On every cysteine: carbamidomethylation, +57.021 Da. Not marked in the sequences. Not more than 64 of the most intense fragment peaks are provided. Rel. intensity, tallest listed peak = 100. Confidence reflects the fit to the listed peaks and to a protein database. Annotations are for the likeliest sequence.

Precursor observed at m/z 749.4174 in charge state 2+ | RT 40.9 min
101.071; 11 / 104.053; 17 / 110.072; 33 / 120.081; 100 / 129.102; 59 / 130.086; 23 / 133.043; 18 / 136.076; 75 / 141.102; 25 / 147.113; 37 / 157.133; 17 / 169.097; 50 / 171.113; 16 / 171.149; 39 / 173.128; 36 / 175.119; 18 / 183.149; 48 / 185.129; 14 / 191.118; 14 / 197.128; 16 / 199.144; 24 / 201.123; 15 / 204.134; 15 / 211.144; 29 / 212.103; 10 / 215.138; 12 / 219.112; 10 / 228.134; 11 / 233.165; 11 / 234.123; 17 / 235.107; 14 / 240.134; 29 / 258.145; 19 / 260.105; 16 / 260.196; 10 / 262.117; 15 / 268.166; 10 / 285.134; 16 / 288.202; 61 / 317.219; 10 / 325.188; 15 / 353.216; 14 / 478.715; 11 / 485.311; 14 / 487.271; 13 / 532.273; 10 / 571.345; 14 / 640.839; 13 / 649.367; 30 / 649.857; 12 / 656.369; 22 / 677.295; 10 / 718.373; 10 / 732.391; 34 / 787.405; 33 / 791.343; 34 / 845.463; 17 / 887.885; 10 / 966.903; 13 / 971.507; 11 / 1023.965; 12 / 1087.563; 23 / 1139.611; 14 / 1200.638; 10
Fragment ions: y1 +R 175.119 | y2 +L 288.202 | y4 +ED 532.273 | y6 +TV 732.391 | y7 +L 845.463 | y8++ +Q 487.271 | y9 +N 1087.563 | y10 +L 1200.638 | y11++ +P 649.367 | b2 +SI 201.123 | y11-NH3++ 640.839 | a2 173.128 | imm Q 101.071
Match: SIPLNQLTVEDLR (confident, 99%)
PTMs: none; Formula: C65H112N18O22; Monoisotopic mass: 1496.8199 Da; Error: +0.3 ppm; Intensity explained: 21%; Cleavages seen: 9 of 12; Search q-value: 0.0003; Protein's organism: Salmo salar; Neutral mass: 1496.820 Da; Residues the ladder does not order: S1-I2, T8-V9, E10-D11

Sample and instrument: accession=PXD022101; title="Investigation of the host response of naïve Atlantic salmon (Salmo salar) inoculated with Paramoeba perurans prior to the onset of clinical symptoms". Source species: Salmo salar. Conditions of this sample: material: blood serum. Proteolysis was carried out with trypsin. Recorded with HCD fragmentation (instrument: Q Exactive).